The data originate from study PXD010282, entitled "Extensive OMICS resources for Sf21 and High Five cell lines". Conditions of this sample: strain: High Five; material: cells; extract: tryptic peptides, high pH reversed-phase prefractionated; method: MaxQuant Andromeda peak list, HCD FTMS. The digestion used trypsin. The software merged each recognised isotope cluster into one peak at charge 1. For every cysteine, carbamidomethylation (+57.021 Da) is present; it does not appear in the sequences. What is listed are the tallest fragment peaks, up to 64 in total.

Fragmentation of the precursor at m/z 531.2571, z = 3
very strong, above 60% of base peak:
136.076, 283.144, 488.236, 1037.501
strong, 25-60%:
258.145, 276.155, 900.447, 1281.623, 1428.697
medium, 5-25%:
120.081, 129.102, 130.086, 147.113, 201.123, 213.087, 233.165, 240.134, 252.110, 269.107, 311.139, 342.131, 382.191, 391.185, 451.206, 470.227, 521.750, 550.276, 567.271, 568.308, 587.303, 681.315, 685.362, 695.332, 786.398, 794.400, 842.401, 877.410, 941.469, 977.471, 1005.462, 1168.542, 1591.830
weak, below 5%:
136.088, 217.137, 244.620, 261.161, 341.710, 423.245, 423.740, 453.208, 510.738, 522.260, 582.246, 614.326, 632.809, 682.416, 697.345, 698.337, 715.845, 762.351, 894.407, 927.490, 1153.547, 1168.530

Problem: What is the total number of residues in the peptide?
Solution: 13 residues long.

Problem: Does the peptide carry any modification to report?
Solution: No, none to report.

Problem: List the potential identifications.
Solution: YFIMHNAQVPDEK
Estimated confidence: 0.99
Alternative assignments: none

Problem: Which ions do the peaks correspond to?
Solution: y1 at 147.113, y2 at 276.155, y3 at 391.185, y4 at 488.236, y4²⁺ at 244.620, y5 at 587.303, y7 at 786.398, y8 at 900.447, y9 at 1037.501, y10 at 1168.542, y11 at 1281.623, y12 at 1428.697, b2 at 311.139, b7 at 877.410, b8 at 1005.462, y1-H2O at 129.102, y1-NH3 at 130.086, y2-H2O at 258.145, y4-H2O at 470.227, y6-H2O at 697.345, y6-NH3 at 698.337, y9-NH3²⁺ at 510.738, y11-NH3²⁺ at 632.809, a2 at 283.144, a8 at 977.471, int PD at 213.087, int FI-CO at 233.165, int HN at 252.110, int FI at 261.161, int MH at 269.107, int PDE at 342.131, int IMH at 382.191, int HNAQ at 451.206, F immonium at 120.081, Y immonium at 136.076

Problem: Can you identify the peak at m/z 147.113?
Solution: m/z: 147.113 | Ion: y1 | Description: the last residue (K), charge 1+